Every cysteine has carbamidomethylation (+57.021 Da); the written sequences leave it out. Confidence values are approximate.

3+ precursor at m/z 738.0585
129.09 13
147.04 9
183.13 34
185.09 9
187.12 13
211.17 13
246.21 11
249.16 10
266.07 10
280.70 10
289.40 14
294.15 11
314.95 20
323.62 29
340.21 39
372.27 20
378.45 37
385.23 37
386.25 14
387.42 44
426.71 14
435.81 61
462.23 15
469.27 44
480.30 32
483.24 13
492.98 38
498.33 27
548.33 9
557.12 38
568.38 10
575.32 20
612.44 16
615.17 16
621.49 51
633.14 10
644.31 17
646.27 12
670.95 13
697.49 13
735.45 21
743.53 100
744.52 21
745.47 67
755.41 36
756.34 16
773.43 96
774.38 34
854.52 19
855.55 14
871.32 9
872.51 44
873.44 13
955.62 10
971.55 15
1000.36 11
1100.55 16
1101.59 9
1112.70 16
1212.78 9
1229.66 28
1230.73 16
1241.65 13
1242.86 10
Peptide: EGHRPPVPIEEVEPASEIVK, probability 0.99
Chemical formula: C98H158N26O32
Precursor error: +0.1 ppm
Explained intensity: 63%
Bond coverage: 14 of 19
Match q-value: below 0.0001
Neutral mass: 2211.154 Da
Order not fixed by the main ion series: E1-G2, H3-R4, P6-V7, S16-I18
Matched peaks: y7 = 743.53, b7 = 773.43, a7 = 745.47, b8²⁺ = 435.81, b11²⁺ = 621.49, b7²⁺ = 387.42, y8 = 872.51, b10²⁺ = 557.12, b7-H2O = 755.41, b7 13C = 774.38, b4 = 480.30, y11 = 1229.66, b13²⁺ = 735.45, y7 13C = 744.52, y7²⁺ = 372.27, y5 = 575.32, b7-H2O 13C = 756.34, y10 = 1100.55, b10 = 1112.70, b11-H2O²⁺ = 612.44, y11 13C = 1230.73, b4-H2O = 462.23, y9 = 971.55, b5²⁺ = 289.40, b12²⁺ = 670.95, y8 13C = 873.44, b11 = 1241.65, b2 = 187.12, y1-H2O = 129.09, y6 = 646.27, y2 = 246.21, a9 = 955.62, y10 13C = 1101.59, y1 = 147.04

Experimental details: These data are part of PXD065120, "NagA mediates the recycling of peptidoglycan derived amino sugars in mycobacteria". Source organism: Mycolicibacterium smegmatis. Sample conditions: material: whole cells; medium: Middlebrook 7H9; time: mid-exponential phase (OD600 0.8); genotype: wild type. Protein digestion was performed with trypsin. The peptides were measured on Orbitrap Fusion. Expect fragment mass errors of up to 0.5 m/z.